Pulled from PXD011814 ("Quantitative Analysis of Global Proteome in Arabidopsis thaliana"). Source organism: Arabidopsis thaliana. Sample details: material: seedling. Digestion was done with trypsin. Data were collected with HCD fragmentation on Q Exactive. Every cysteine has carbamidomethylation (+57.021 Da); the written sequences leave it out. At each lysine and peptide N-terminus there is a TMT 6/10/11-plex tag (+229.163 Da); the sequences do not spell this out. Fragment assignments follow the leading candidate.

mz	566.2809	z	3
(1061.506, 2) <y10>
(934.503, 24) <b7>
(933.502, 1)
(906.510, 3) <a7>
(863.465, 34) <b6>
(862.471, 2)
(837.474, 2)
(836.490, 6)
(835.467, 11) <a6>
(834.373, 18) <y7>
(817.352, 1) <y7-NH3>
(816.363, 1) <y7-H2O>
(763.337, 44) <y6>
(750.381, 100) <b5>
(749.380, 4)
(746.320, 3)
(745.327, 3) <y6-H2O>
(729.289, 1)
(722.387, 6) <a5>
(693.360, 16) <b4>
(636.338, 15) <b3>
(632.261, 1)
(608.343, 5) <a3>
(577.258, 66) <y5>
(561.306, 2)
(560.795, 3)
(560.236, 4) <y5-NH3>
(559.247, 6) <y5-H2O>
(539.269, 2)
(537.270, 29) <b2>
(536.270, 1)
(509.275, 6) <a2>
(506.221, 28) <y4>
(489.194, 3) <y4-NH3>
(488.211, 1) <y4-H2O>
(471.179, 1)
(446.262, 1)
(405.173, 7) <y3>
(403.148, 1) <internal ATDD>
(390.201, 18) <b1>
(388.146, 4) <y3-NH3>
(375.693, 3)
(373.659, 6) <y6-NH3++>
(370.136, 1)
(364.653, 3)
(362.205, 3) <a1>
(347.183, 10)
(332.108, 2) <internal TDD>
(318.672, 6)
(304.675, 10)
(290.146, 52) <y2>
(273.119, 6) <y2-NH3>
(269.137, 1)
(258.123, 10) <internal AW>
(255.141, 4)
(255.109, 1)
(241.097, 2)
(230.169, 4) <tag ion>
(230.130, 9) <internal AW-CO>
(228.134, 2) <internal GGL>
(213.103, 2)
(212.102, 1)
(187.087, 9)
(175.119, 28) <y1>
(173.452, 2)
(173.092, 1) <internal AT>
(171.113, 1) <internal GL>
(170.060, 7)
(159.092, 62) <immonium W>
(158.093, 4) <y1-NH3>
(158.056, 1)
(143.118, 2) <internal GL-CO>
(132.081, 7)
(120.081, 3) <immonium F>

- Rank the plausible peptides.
  1) CFVGGLAWATDDR (0.99)

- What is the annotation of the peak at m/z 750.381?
  At m/z 750.381 the ion is b5, which denotes the first 5 residues (CFVGG), charge 1+.

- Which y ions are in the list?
  y1, y2, y3, y4, y5, y6, y7 and y10.

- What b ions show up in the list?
  b1, b2, b3, b4, b5, b6 and b7.

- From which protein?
  Glycine-rich RNA-binding protein 7 (RBG7, Q03250), residues 10 to 22 (not unique: other genes encoding it, 4).